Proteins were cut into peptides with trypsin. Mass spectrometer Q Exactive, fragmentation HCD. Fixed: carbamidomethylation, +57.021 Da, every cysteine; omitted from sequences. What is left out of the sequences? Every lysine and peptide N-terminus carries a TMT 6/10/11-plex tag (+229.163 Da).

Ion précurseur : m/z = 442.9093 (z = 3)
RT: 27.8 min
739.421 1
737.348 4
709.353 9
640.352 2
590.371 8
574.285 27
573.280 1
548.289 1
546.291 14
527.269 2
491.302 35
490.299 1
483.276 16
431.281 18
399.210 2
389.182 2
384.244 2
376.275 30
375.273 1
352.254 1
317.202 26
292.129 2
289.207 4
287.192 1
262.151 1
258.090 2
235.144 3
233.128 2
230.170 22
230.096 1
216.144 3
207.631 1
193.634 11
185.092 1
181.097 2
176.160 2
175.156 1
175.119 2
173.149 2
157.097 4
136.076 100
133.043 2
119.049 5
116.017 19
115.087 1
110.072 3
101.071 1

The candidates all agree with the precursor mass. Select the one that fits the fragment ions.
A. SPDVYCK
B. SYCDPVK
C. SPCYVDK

C, that is, SPCYVDK. For the b and y ions, the match counts are 2 for A, 2 for B and 6 for C.

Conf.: very strong, 98%
Peaks accounted for: Imm-C(cam) at 133.043; Imm-Y at 136.076; int(PC-CO) at 230.096; cleaved tag at 230.170; int(PC) at 258.090; a1 at 289.207; b1 at 317.202; y1 at 376.275; y2 at 491.302; a3 at 546.291; b3 at 574.285; y3 at 590.371; a4 at 709.353; b4 at 737.348